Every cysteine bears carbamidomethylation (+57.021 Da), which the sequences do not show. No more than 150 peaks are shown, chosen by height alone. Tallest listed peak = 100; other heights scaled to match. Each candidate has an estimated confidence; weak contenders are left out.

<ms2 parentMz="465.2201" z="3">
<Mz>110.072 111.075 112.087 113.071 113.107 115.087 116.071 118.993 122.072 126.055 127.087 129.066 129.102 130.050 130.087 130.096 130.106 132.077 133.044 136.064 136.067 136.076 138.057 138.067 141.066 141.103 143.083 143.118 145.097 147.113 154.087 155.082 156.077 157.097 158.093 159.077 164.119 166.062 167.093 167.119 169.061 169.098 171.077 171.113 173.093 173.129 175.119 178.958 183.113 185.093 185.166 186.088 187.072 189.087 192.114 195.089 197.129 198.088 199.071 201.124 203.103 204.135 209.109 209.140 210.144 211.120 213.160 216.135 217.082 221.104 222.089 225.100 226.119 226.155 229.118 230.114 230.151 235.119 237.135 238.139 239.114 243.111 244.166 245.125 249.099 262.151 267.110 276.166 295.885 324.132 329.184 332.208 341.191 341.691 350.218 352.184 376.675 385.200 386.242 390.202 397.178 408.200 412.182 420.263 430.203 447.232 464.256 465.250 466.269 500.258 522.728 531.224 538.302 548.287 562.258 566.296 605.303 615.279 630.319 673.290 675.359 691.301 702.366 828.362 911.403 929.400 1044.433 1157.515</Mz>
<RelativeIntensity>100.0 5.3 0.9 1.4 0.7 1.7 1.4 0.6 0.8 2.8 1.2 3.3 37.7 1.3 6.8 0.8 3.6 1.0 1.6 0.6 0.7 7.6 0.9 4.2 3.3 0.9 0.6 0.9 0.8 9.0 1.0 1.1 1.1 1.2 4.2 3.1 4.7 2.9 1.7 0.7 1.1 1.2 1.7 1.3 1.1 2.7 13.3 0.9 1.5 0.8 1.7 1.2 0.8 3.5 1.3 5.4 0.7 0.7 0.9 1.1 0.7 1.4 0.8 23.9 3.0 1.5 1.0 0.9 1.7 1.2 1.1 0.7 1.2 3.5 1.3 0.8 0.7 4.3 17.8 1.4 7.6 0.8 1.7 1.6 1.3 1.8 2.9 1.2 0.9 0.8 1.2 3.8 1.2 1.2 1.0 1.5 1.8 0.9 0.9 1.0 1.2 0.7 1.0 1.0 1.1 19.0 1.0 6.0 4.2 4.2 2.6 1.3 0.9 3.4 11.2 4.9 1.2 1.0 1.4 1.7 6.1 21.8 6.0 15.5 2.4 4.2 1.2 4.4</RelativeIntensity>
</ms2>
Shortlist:
1) HVLDTHEDGQSR (very high, 99%)
Elemental formula: C56H88N20O22 | Matched intensity: 59% | Bonds covered: 9 of 11 | Precursor neutral mass: 1392.638 Da | Residues whose order the peaks leave open: H1-V2, G9-Q10
Ions assigned: 110.072: Imm-H; 209.140: a2; 691.301: y6; 447.232: y4; 237.135: b2; 828.362: y7; 175.119: y1; 562.258: y5; 239.114: int TH; 111.075: Imm-H 13C; 566.296: b5; 1157.515: y10; 929.400: y8; 158.093: y1-NH3; 332.208: b3-H2O; 189.087: int DT-CO; 548.287: b5-H2O; 210.144: a2 13C; 267.110: int HE; 911.403: y8-H2O; 262.151: y2; 673.290: y6-H2O; 185.166: int VL-CO; 217.082: int DT; 245.125: y2-NH3; 352.184: b6++; 211.120: int TH-CO; 238.139: b2 13C; 229.118: int LD; 249.099: int HE-H2O; 1044.433: y9; 221.104: int TH-H2O; 186.088: int GQ; 201.124: int LD-CO; 430.203: y4-NH3; 350.218: b3; 213.160: int VL; 112.087: Imm-R-NH3; 199.071: int DT-H2O; 538.302: a5

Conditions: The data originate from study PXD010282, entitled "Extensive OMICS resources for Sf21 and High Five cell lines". Species in the dataset: Spodoptera frugiperda and Trichoplusia ni. Sample details: strain: Sf21; material: cells; extract: tryptic peptides, high pH reversed-phase prefractionated; method: MaxQuant Andromeda peak list, HCD FTMS. The peptides result from digestion with trypsin. Peaks come from MaxQuant's processed lists, in which most multiply charged fragments are given as 1+.